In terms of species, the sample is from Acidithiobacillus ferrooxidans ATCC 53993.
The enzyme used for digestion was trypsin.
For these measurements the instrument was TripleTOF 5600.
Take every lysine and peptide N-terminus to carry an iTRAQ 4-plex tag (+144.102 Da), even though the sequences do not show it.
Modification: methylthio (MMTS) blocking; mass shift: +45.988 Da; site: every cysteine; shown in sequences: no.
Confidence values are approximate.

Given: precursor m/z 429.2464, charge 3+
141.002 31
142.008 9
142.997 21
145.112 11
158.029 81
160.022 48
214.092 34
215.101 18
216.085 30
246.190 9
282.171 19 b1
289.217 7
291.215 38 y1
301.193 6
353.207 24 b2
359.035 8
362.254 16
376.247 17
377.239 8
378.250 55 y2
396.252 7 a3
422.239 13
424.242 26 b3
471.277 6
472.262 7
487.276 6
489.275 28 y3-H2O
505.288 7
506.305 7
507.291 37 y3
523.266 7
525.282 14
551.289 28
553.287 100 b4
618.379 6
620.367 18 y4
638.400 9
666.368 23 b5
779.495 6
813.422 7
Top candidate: HAAEILESK
Probability correct: 99%
Modified residues: only the fixed ones; Elemental formula: C51[13C]6H96N14[15N]2O17; Theoretical neutral mass: 1284.7281 Da; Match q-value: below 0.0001; Organism: Acidithiobacillus ferrooxidans